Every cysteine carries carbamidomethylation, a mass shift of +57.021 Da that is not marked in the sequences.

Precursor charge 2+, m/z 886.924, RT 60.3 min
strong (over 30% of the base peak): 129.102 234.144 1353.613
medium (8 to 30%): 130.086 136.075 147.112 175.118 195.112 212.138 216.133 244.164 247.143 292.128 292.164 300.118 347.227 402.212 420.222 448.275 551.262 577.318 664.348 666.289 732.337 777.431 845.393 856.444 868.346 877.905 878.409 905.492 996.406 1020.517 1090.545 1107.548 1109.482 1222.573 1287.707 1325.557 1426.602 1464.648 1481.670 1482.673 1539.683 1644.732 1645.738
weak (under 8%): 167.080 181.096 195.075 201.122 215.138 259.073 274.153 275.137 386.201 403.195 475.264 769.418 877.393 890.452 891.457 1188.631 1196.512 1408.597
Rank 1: KYQMDSDQLSETLSK [0.99]
Explained intensity: 80%
Cleavages seen: 14 of 14
Taxon: Sparus aurata
What each peak is: 147.112 (y1), 234.144 (y2), 347.227 (y3), 448.275 (y4), 577.318 (y5), 664.348 (y6), 777.431 (y7), 905.492 (y8), 1020.517 (y9), 1107.548 (y10), 1222.573 (y11), 1353.613 (y12), 1481.670 (y13), 1644.732 (y14), 292.164 (b2), 420.222 (b3), 551.262 (b4), 666.289 (b5), 868.346 (b7), 996.406 (b8), 1109.482 (b9), 1196.512 (b10), 1325.557 (b11), 1426.602 (b12), 1539.683 (b13), 129.102 (y1-18), 130.086 (y1-17), 216.133 (y2-18), 1464.648 (y13-17), 732.337 (y13-18^2), 274.153 (b2-18), 275.137 (b2-17), 402.212 (b3-18), 403.195 (b3-17), 1408.597 (b12-18), 877.905 (precursor-18^2), 878.409 (precursor-17^2), 201.122 (int(LS)), 215.138 (int(TL)), 292.128 (int(YQ)), 136.075 (imm. Y), 1482.673 (y13 isotope), 1645.738 (y14 isotope)

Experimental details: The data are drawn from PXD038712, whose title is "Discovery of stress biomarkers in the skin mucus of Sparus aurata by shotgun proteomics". Biological source: Sparus aurata. Conditions of this sample: material: skin mucus; treatment: hypoxia. Protease for the digest: trypsin. Run on Q Exactive.